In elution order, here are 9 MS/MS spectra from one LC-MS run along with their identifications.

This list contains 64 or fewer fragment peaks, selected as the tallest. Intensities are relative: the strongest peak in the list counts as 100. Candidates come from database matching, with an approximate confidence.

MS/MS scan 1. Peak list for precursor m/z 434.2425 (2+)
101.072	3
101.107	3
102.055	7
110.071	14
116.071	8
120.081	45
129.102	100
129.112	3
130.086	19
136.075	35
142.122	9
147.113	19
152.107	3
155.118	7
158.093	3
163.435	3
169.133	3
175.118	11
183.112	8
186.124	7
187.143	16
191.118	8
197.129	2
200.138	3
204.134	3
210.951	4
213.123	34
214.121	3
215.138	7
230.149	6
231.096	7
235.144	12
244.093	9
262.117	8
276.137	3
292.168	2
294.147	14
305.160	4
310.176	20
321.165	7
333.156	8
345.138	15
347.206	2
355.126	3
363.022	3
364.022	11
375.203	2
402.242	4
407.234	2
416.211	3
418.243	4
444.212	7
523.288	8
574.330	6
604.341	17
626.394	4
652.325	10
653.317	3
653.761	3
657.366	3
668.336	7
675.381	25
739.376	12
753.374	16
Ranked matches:
#1 KAGGFLM[+15.9949]K | 99%
Intensity explained: 48%
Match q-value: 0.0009
Peaks accounted for: a1 (101.11) | immonium F (120.08) | y1-H2O (129.10) | y1-NH3 (130.09) | y1 (147.11) | b2-NH3 (183.11) | b2 (200.14) | y2-CH4SO (230.15) | int. GGF (262.12) | y2-H2O (276.14) | y2 (294.15) | int. AGGF (333.16) | int. GGFL (375.20) | parent-CH4SO++ (402.24) | y3 (407.23) | b6 (574.33) | y6-CH4SO (604.34) | b7-CH4SO (657.37) | y6 (668.34) | y7-CH4SO (675.38) | y7 (739.38)

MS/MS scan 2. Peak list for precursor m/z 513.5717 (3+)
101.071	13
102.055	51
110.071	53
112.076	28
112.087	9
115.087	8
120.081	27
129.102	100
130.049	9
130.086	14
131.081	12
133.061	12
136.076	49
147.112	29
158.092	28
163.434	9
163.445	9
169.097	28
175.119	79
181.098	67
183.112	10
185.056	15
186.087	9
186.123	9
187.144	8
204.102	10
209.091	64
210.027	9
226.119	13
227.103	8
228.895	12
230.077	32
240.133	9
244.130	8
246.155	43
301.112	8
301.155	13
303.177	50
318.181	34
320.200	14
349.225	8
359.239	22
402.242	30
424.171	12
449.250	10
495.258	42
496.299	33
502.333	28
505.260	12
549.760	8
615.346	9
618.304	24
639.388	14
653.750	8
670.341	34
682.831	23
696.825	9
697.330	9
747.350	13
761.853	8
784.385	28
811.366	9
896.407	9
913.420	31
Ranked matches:
#1 EPVDNAENC[+71.0371]HLAR | 90%
Peaks accounted for: a1 (102.06) | immonium H (110.07) | immonium R-NH3 (112.09) | y1-NH3 (158.09) | y1 (175.12) | b2-H2O (209.09) | b2 (227.10) | y2 (246.16) | int. DNA (301.11) | y3 (359.24) | y4 (496.30) | y9++ (549.76) | y5 (670.34) | y12-NH3++ (696.83) | y12-NH3++ iso1 (697.33) | y6 (784.39) | y7-NH3 (896.41) | y7 (913.42)

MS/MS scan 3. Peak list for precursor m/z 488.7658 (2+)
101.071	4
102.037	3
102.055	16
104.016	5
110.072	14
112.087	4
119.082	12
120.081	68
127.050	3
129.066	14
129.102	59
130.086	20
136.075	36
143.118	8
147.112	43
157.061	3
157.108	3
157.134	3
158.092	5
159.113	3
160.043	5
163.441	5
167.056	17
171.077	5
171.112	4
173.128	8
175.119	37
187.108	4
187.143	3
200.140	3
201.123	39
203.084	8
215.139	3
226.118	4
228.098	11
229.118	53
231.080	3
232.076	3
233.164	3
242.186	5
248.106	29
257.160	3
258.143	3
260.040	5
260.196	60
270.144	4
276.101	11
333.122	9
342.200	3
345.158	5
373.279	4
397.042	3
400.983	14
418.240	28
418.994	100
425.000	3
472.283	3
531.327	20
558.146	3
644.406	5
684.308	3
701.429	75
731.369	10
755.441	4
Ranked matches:
#1 TC[+71.0371]GLIGSVR | 90%
Peaks accounted for: immonium R-NH3 (112.09) | y1-H2O (157.11) | y1-NH3 (158.09) | y1 (175.12) | a2 (248.11) | y2-NH3 (257.16) | int. IGS (258.14) | b2 (276.10) | b3 (333.12) | int. C[+71.0371]GL (345.16) | y4 (418.24) | y5 (531.33) | y6 (644.41) | y7 (701.43)

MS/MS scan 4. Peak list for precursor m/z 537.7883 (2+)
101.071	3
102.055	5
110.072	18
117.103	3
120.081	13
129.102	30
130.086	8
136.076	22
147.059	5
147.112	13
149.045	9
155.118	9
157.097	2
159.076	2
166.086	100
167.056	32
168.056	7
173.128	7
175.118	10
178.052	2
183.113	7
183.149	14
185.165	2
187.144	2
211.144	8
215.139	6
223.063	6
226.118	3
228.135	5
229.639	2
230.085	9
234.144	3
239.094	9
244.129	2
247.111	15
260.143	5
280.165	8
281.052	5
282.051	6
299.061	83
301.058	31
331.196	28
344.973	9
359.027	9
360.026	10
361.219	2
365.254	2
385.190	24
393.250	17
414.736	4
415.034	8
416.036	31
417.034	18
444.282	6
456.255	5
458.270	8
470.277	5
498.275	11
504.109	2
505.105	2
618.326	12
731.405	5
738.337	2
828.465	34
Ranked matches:
#1 VM[+15.9949]PIC[+71.0371]LPSK | 90%
Peaks accounted for: y1-H2O (129.10) | y1-NH3 (130.09) | y1 (147.11) | b2-CH4SO (183.11) | y2 (234.14) | b2 (247.11) | b3-CH4SO (280.17) | y3 (331.20) | b4-CH4SO (393.25) | y7++ (414.74) | y4 (444.28) | y5 (618.33) | y6 (731.41) | y7 (828.47)

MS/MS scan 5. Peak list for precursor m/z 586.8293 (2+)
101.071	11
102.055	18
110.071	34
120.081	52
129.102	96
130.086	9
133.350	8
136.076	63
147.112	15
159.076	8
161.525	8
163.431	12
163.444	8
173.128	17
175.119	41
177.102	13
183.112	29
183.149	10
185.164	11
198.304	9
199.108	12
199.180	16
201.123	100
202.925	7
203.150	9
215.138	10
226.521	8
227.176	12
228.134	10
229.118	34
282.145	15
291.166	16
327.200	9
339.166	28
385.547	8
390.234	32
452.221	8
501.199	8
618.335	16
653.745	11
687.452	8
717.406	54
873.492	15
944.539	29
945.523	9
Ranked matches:
#1 EVAGVVLDVGSK | 99%
Intensity explained: 49%
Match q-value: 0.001
Peaks accounted for: a1 (102.06) | y1-H2O (129.10) | y1-NH3 (130.09) | y1 (147.11) | a2 (201.12) | int. VAG (228.13) | b2 (229.12) | b3-H2O (282.15) | y3 (291.17) | int. VAGV (327.20) | b4-H2O (339.17) | y4 (390.23) | y7 (717.41) | y10 (944.54)

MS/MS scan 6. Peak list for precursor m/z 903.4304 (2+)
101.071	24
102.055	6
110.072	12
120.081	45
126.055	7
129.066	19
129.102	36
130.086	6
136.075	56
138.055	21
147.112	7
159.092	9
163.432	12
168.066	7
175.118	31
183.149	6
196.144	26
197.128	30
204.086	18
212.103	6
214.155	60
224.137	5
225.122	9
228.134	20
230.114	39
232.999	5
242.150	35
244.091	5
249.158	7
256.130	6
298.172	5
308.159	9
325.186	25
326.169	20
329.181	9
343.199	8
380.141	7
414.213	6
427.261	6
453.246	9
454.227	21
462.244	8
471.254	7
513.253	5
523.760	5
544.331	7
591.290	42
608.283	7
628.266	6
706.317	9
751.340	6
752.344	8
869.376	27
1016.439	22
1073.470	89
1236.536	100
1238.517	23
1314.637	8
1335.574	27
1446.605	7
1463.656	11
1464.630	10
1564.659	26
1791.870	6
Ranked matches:
#1 QITQVYGFYDEC[+71.0371]LR | 90%
Peaks accounted for: a1 (101.07) | immonium E (102.06) | immonium F (120.08) | immonium Y (136.08) | y1 (175.12) | int. TQ-H2O (212.10) | a2 (214.16) | b2-H2O (224.14) | b2-NH3 (225.12) | int. QV (228.13) | int. TQ (230.11) | b2 (242.15) | b3-H2O (325.19) | b3-NH3 (326.17) | int. TQV (329.18) | b3 (343.20) | b4-H2O (453.25) | b4-NH3 (454.23) | y3 (462.24) | b4 (471.25) | y4 (591.29) | y5 (706.32) | y6 (869.38) | y7 (1016.44) | y8 (1073.47) | y9 (1236.54) | y11 (1463.66)

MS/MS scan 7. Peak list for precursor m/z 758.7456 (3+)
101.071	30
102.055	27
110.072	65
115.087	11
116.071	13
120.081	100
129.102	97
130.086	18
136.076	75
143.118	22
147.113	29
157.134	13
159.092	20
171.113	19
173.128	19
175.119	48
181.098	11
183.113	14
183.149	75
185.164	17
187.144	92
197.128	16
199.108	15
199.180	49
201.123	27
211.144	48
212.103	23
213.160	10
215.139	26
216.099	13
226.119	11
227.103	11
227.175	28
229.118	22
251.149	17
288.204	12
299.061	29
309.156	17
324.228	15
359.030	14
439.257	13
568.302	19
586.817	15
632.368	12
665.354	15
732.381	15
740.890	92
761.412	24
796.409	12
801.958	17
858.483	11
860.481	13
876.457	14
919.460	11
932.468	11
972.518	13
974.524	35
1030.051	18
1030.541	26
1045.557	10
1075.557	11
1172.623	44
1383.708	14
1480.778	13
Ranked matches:
#1 ILPILDEPPNPTNVEESLKR | 90%
Intensity explained: 29%
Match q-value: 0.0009
Peaks accounted for: immonium E (102.06) | y1 (175.12) | a2 (199.18) | b2 (227.18) | int. PPN (309.16) | b3 (324.23) | int. PILD (439.26) | y10++ (586.82) | y5 (632.37) | y13-NH3++ (732.38) | y13++ (740.89) | y6 (761.41) | y14-H2O++ (796.41) | y7 (860.48) | y16++ (919.46) | y8 (974.52) | y10 (1172.62) | y12 (1383.71) | y13 (1480.78)

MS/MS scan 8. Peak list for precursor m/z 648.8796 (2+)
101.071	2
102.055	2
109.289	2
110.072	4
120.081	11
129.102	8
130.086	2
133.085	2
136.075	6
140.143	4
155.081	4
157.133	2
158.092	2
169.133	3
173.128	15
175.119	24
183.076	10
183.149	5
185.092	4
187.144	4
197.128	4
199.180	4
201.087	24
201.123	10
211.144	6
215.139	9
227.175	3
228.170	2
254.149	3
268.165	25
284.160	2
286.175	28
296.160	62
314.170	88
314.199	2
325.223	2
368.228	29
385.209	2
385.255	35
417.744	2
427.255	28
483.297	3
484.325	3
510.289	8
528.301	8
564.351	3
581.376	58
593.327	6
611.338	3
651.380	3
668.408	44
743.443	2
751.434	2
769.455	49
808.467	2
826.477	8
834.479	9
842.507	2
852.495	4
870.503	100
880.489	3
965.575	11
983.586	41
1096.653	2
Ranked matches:
#1 [+42.0106]-ASLLTTSPVPIR | 99%
Intensity explained: 85%
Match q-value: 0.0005
Peaks accounted for: y1-NH3 (158.09) | int. PV-CO (169.13) | int. SL-CO (173.13) | y1 (175.12) | b2-H2O (183.08) | int. PI-CO (183.15) | int. SP (185.09) | int. LT-CO (187.14) | int. PV (197.13) | int. LL-CO (199.18) | b2 (201.09) | int. SL (201.12) | int. PI (211.14) | int. LT (215.14) | int. LL (227.18) | int. SPV (284.16) | a3 (286.18) | b3-H2O (296.16) | b3 (314.17) | y3-NH3 (368.23) | int. TSPV (385.21) | y3 (385.26) | b4 (427.26) | y4 (484.33) | b5-H2O (510.29) | b5 (528.30) | y5-NH3 (564.35) | y5 (581.38) | b6-H2O (611.34) | y6-NH3 (651.38) | y6 (668.41) | y7 (769.46) | y8-H2O (852.50) | y8 (870.50) | y9-H2O (965.58) | y9 (983.59)

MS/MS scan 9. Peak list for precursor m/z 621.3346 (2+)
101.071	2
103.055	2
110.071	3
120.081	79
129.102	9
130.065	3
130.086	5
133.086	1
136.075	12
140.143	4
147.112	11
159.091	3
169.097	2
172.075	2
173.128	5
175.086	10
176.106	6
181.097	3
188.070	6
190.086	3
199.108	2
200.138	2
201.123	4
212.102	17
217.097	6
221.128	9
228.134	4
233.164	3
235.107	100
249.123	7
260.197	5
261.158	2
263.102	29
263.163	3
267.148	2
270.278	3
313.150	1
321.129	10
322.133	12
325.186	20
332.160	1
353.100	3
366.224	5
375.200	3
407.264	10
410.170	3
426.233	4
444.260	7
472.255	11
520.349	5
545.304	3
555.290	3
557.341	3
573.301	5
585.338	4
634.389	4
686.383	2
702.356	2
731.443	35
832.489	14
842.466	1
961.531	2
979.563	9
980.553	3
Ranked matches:
#1 DFFTPNLFLK | 99%
Intensity explained: 75%
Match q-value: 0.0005
Peaks accounted for: immonium F (120.08) | y1-H2O (129.10) | y1-NH3 (130.09) | y1 (147.11) | int. TP-H2O (181.10) | int. TP (199.11) | int. NL-CO (200.14) | int. PN (212.10) | int. FT-CO (221.13) | int. NL (228.13) | int. LF-CO (233.16) | a2 (235.11) | int. FT (249.12) | y2 (260.20) | int. LF (261.16) | b2 (263.10) | int. TPN (313.15) | int. PNL (325.19) | y6++ (366.22) | int. NLF (375.20) | y3 (407.26) | b3 (410.17) | int. TPNL (426.23) | int. PNLF (472.26) | y4 (520.35) | int. PNLFL (585.34) | y5 (634.39) | y6 (731.44) | y7 (832.49) | y8 (979.56)

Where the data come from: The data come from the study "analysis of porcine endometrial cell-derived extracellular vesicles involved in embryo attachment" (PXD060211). The sample was prepared from Sus scrofa domesticus. The peptides result from digestion with trypsin. Spectra from Q Exactive.